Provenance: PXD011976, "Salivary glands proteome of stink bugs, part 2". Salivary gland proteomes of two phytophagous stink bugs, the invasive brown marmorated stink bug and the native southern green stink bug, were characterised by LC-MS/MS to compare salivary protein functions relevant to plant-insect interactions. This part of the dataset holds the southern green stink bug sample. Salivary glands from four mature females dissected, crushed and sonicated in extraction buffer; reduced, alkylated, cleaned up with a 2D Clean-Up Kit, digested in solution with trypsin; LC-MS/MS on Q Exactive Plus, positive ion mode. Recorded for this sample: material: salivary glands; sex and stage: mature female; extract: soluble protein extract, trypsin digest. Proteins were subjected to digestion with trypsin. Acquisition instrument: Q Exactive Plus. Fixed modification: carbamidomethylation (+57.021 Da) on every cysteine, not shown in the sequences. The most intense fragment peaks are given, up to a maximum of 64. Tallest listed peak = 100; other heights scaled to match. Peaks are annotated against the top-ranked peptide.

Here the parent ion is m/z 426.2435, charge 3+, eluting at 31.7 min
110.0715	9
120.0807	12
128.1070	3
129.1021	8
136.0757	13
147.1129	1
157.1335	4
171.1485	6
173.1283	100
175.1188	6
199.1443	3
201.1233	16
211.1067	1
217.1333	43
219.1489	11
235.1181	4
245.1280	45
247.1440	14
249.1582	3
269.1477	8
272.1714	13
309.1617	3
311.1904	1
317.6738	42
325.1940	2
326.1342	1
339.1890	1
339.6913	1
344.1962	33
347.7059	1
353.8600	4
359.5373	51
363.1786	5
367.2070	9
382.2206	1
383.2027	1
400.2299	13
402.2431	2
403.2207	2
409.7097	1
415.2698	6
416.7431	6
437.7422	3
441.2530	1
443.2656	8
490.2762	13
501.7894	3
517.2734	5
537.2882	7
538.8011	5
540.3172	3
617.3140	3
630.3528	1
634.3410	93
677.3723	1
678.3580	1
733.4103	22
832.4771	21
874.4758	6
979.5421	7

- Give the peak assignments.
  y_1+ +R 175.1188
y_2+ +P 272.1714
y_3+ +Q 400.2299
y_4+ +H 537.2882
y_4++ 269.1477
y_5+ +P 634.3410
y_5++ 317.6738
y_6+ +V 733.4103
y_6++ 367.2070
y_7+ +V 832.4771
y_7++ 416.7431
y_8+ +F 979.5421
y_8++ 490.2762
y_9++ +P 538.8011
y_9+++ 359.5373
b_2+ +SL 201.1233
y_3-H2O+ 382.2206
y_3-NH3+ 383.2027
y_5-NH3+ 617.3140
y_5-NH3++ 309.1617
a_2+ 173.1283
int VV-CO 171.1485
int VV 199.1443
int PF-CO 217.1333
int FV-CO 219.1489
int PH 235.1181
int PF 245.1280
int FV 247.1440
int PFV 344.1962
int PHQ 363.1786
int PFVV 443.2656
int PFVVP 540.3172
int PFVVPH 677.3723
imm(H) 110.0715
imm(F) 120.0807

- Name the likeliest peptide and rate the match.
  SLPFVVPHQPR, probability 99%
Looks chimeric with: YLKPFLDQVR (3+, m/z 426.91): y_3+ 402.2431, y_4+ 517.2734, y_5+ 630.3528, y_7+ 874.4758